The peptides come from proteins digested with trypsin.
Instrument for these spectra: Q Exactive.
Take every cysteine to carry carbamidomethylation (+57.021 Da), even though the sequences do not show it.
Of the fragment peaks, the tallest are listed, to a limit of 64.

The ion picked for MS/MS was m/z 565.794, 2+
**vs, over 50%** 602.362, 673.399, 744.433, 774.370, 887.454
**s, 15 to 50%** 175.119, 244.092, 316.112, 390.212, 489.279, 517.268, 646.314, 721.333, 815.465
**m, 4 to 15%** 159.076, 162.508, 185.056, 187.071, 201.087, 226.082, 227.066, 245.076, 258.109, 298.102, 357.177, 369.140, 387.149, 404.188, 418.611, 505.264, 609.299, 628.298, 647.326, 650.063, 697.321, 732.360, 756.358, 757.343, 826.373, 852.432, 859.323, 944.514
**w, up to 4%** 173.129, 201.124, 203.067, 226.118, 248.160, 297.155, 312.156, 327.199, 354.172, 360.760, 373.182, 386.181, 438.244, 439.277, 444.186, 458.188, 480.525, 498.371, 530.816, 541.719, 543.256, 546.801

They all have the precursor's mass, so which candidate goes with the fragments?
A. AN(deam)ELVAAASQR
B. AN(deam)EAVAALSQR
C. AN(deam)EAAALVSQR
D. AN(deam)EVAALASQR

C. b and y ions with a match: 6 for A, 9 for B, 12 for C and 6 for D.

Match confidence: high
Labelled peaks:
y1 175.119
y3 390.212
y4 489.279
y5 602.362
y6 673.399
y7 744.433
y8 815.465
y9 944.514
b2 187.071
b3 316.112
b4 387.149
b5 458.188
y3-NH3 373.182
b3-H2O 298.102
b4-H2O 369.140
a2 159.076
internal EA 201.087
internal N(deam)E-H2O 227.066
internal N(deam)E 245.076